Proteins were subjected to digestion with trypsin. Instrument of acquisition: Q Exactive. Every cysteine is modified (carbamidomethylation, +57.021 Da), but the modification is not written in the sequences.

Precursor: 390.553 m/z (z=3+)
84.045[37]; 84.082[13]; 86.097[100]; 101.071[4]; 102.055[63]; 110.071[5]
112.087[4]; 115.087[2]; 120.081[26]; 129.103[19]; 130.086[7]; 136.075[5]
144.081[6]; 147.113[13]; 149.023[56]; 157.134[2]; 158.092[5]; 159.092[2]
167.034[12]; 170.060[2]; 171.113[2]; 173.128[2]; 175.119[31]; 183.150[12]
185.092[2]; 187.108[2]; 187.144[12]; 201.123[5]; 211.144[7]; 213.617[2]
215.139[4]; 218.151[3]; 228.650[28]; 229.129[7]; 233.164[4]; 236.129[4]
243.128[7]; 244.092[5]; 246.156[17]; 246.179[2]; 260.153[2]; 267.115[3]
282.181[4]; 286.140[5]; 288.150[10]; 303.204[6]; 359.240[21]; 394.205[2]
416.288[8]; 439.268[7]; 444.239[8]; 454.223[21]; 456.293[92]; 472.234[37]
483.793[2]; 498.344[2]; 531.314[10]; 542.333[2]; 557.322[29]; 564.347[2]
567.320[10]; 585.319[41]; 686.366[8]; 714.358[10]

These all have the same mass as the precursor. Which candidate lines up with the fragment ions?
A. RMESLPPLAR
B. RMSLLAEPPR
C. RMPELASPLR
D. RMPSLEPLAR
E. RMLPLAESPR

D, which is RMPSLEPLAR.

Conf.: 99%
What each peak is: immonium E-H2O at 84.045; immonium L/I at 86.097; immonium E at 102.055; immonium R-NH3 at 112.087; y1-NH3 at 158.092; internal-SL-CO at 173.128; y1 at 175.119; internal-PL-CO at 183.150; internal-PS at 185.092; internal-SL at 201.123; internal-PL at 211.144; y4^2+ at 228.650; y2-NH3 at 229.129; y2 at 246.156; a2 at 260.153; internal-PLA at 282.181; b2 at 288.150; y3 at 359.240; y4-NH3 at 439.268; a4 at 444.239; b4-H2O at 454.223; y4 at 456.293; b4 at 472.234; a5 at 557.322; y5-H2O at 567.320; b5 at 585.319; a6 at 686.366; b6 at 714.358
Another precursor seems to contribute: VKGGLSVDIGVK/3 at m/z 391.24, with y1 at 147.113; y2 at 246.179; y3 at 303.204; y4 at 416.288; y5 at 531.314; b6 at 542.333